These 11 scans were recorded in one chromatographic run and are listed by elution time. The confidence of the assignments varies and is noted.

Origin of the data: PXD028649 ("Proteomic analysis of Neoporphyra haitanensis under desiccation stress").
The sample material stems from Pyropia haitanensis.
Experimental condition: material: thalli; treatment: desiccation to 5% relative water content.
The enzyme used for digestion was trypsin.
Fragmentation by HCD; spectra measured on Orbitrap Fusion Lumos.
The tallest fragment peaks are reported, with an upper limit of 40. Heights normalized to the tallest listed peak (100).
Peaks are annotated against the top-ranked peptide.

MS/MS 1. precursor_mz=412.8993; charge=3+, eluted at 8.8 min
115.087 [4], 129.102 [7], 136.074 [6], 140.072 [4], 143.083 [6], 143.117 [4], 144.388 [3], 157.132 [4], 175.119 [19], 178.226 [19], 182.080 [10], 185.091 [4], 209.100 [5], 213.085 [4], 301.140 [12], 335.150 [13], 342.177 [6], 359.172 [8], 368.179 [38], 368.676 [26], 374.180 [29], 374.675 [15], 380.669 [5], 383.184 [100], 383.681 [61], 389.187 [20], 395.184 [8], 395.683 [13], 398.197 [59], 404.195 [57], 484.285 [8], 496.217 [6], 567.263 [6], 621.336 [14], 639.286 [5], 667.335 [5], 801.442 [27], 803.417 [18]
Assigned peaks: no ion series assigned
Proposed peptides: no reliable match
Neutral mass: 1235.676 Da

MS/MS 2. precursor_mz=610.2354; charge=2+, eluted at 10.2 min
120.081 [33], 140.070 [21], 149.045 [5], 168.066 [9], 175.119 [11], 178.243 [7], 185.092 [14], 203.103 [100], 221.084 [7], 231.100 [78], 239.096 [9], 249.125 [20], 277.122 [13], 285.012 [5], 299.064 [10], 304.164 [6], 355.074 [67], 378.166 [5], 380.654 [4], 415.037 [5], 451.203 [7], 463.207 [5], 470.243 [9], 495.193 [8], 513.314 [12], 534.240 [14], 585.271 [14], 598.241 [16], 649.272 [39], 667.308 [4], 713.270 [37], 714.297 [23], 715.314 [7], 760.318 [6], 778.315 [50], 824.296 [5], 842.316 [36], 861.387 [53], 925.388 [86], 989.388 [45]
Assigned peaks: 175.119 [y1 +R], 304.164 [y2 +E], 451.203 [y3 +M(+15.99)], 598.241 [y4 +M(+15.99)], 713.270 [y5 +D], 842.316 [y6 +E], 989.388 [y7 +F], 495.193 [y7^2], 231.100 [b2 +TE], 378.166 [b3 +F], 534.240 [y4-64], 649.272 [y5-64], 778.315 [y6-64], 824.296 [y6-18], 925.388 [y7-64], 203.103 [a2], 249.125 [internal EF-28], 277.122 [internal EF], 120.081 [immonium F]
Proposed peptides:
#1 TEFEDM(+15.99)M(+15.99)ER: 0.99
Neutral mass: 1218.456 Da

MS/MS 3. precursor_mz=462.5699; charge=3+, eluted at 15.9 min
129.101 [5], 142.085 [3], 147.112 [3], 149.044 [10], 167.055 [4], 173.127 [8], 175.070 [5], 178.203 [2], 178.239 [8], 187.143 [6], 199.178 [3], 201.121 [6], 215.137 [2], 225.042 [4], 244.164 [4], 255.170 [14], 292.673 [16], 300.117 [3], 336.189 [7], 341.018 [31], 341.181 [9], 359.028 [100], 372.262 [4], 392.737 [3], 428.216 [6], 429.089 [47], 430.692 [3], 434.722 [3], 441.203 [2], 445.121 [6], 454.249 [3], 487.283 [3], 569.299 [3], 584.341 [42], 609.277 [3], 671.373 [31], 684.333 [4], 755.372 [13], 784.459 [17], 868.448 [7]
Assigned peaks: 147.112 [y1 +K], 569.299 [y5], 684.333 [y6 +D], 755.372 [y7 +A], 868.448 [y8 +I], 434.722 [y8^2], 129.101 [y1-18], 175.070 [a2]
Proposed peptides:
#1 DSTTIIADGHEVK: 0.90
Neutral mass: 1384.688 Da

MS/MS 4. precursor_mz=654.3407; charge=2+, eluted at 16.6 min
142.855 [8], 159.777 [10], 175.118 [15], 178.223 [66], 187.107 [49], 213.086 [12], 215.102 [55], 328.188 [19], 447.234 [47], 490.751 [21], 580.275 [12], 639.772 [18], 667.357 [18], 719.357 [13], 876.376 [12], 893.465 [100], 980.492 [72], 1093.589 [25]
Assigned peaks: 175.118 [y1 +R], 667.357 [y5], 893.465 [y7 +PE], 447.234 [y7^2], 980.492 [y8 +S], 490.751 [y8^2], 1093.589 [y9 +L], 215.102 [b2 +DV], 328.188 [b3 +L], 187.107 [a2]
Proposed peptides:
#1 DVLSPENHQLR: 0.90
Neutral mass: 1306.667 Da

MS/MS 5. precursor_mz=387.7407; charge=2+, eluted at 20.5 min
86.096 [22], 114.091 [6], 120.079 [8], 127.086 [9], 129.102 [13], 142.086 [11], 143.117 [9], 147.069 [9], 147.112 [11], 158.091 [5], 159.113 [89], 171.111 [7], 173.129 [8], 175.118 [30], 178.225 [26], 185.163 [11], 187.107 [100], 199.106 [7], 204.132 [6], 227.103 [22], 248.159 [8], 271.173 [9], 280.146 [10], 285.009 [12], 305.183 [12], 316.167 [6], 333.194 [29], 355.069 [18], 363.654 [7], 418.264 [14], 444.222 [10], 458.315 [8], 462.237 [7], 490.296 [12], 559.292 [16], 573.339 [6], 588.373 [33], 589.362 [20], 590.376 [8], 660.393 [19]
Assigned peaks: 147.112 [y1 +K], 248.159 [y2 +T], 305.183 [y3 +G], 418.264 [y4 +L], 588.373 [y6 +GI], 187.107 [b2 +SV], 129.102 [y1-18], 159.113 [a2], 143.117 [internal GI-28], 171.111 [internal GI], 86.096 [immonium L/I]
Proposed peptides:
#1 SVGILGTK: 0.80
Neutral mass: 773.467 Da

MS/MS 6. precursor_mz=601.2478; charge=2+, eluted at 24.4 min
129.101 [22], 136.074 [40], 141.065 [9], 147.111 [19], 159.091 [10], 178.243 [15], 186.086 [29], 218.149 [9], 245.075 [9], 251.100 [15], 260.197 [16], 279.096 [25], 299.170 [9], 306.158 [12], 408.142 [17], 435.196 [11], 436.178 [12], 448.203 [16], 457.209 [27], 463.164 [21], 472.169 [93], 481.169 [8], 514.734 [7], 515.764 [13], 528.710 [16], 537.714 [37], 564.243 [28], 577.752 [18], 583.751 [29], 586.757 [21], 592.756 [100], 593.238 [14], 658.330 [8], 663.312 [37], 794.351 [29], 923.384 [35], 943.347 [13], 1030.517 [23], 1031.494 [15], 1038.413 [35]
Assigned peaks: 306.158 [y2 +MR], 435.196 [y3 +E], 564.243 [y4 +E], 663.312 [y5 +V], 794.351 [y6 +M], 923.384 [y7 +E], 1038.413 [y8 +D], 279.096 [b2 +YD], 408.142 [b3 +E], 251.100 [a2], 136.074 [immonium Y]
Proposed peptides:
#1 YDEMVEEMR: 0.99
Neutral mass: 1200.481 Da

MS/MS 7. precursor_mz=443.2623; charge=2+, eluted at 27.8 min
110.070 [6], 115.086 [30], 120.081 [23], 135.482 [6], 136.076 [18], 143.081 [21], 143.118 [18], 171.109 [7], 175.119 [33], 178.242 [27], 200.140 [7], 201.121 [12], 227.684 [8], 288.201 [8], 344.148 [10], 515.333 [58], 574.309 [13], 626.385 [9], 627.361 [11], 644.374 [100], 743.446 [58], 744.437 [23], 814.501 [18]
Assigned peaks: 175.119 [y1 +R], 288.201 [y2 +L], 515.333 [y4 +NL], 644.374 [y5 +E], 743.446 [y6 +V], 143.081 [b2 +AA], 115.086 [a2]
Proposed peptides:
#1 AAVENLLR: 0.90
Neutral mass: 884.510 Da

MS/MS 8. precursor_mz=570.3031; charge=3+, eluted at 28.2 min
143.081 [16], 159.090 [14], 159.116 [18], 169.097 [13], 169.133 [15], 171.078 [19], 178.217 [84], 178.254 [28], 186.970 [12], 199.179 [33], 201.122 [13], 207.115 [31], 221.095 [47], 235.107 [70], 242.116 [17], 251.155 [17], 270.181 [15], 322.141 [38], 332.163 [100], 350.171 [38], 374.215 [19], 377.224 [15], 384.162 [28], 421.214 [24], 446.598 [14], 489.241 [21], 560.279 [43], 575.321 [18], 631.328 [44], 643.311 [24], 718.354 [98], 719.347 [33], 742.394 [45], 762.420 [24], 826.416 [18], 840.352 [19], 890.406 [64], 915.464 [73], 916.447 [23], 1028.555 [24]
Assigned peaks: 374.215 [y4], 489.241 [y5 +D], 560.279 [y6 +A], 718.354 [y8 +SA], 575.321 [b5], 915.464 [y10-17]
Proposed peptides:
#1 M(+15.99)KSVITTTISAADAAGR: 0.90
Neutral mass: 1707.887 Da

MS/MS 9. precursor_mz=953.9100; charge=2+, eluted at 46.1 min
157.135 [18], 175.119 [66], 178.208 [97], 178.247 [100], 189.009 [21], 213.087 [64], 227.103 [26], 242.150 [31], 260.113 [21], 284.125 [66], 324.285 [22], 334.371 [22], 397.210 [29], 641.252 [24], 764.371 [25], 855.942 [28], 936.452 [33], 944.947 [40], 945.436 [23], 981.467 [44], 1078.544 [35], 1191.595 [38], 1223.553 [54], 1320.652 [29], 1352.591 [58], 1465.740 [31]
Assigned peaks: no ion series assigned
Proposed peptides: no peptide assigned
Neutral mass: 1905.805 Da

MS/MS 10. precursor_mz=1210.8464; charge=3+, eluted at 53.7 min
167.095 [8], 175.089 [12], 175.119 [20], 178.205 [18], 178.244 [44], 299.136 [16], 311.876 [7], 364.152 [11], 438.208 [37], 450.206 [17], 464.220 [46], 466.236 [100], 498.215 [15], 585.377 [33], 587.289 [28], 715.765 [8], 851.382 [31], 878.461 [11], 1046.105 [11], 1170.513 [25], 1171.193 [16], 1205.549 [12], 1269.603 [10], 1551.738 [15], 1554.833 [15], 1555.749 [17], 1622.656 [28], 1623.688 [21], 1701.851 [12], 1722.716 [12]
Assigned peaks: no ion series assigned
Proposed peptides: none found
Neutral mass: 3629.517 Da

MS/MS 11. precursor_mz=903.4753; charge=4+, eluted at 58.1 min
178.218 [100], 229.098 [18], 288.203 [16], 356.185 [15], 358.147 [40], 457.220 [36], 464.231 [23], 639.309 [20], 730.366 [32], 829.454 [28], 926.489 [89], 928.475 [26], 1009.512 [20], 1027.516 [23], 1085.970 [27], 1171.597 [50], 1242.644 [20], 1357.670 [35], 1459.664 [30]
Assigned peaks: no ion series assigned
Proposed peptides: unassigned
Neutral mass: 3609.872 Da